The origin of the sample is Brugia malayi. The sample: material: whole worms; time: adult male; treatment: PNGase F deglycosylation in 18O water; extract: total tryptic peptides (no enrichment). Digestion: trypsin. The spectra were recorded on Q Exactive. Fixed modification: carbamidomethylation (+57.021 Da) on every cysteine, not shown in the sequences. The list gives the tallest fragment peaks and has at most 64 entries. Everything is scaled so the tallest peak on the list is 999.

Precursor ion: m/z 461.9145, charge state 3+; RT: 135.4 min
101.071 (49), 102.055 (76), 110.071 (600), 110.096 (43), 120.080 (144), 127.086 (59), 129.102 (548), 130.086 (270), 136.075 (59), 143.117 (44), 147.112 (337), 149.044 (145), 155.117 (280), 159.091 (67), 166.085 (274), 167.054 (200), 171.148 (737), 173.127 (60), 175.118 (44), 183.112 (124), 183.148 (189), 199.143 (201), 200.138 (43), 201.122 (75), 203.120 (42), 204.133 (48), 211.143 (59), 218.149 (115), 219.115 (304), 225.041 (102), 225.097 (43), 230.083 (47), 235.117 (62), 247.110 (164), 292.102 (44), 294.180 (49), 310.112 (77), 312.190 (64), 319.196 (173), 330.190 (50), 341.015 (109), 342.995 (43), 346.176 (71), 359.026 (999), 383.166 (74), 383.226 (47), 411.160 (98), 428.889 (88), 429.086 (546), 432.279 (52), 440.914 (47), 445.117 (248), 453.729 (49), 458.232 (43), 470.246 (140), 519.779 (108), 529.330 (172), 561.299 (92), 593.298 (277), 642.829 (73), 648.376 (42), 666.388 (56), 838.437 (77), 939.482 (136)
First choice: VVM(ox)VTGDHPITAK - 99%
PTMs: oxidation on M3
Formula: C60H102N16O19S
Precursor mass error: -0.8 ppm
Bonds covered: 11 of 12
Protein match: Sodium/potassium-transporting ATPase subunit alpha (bma-eat-6, A0A0K0J331)
Position in protein: 602-614
Neutral mass: 1382.722 Da
Residues whose order the peaks leave open: G6-D7
Annotation:
H immonium: 110.071
y1-H2O: 129.102
y1-NH3: 130.086
y1: 147.112
a2: 171.148
b2: 199.143
y2-H2O: 200.138
y2-NH3: 201.122
y2: 218.149
int. PIT-H2O: 294.180
int. GDH: 310.112
int. PIT: 312.190
y3: 319.196
b3: 346.176
int. PITA: 383.226
int. TGDH: 411.160
y12(3+): 428.889
y4: 432.279
y9(2+): 470.246
y10(2+): 519.779
y5: 529.330
y11-CH4SO(2+): 561.299
y11(2+): 593.298
y12(2+): 642.829
y6-H2O: 648.376
y6: 666.388
y8: 838.437
y9: 939.482